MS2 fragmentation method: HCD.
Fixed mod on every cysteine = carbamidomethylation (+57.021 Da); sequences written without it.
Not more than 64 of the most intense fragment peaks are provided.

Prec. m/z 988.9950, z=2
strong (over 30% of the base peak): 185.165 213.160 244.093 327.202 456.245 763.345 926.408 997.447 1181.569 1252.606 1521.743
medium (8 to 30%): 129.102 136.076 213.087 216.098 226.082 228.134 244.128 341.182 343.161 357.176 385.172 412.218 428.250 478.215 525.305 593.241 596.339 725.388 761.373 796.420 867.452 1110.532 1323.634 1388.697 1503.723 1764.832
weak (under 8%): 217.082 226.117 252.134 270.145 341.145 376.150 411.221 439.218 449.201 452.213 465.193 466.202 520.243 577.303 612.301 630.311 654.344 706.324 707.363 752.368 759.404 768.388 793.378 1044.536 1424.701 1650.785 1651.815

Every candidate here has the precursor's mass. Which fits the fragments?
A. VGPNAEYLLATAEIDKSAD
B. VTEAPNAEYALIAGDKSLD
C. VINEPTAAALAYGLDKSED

The answer is C, VINEPTAAALAYGLDKSED. Compare the matched b and y ions: 0 for A, 1 for B and 22 for C.

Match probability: 0.99
Annotation:
478.215  y4
593.241  y5
706.324  y6
763.345  y7
926.408  y8
997.447  y9
1110.532  y10
1181.569  y11
1252.606  y12
1323.634  y13
1424.701  y14
1521.743  y15
761.373  y15++
1650.785  y16
1764.832  y17
213.160  b2
327.202  b3
456.245  b4
654.344  b6
725.388  b7
796.420  b8
867.452  b9
1503.723  y15-H2O
752.368  y15-H2O++
439.218  b4-NH3
185.165  a2
428.250  a4
216.098  int(NE-CO)
217.082  int(SE)
226.082  int(NE-H2O)
228.134  int(IN)
244.093  int(NE)
244.128  int(DK)
252.134  int(PTA-H2O)
270.145  int(PTA)
341.145  int(NEP)
341.182  int(PTAA)
357.176  int(INE)
412.218  int(PTAAA)
449.201  int(YGLD)
525.305  int(PTAAAL)
136.076  imm. Y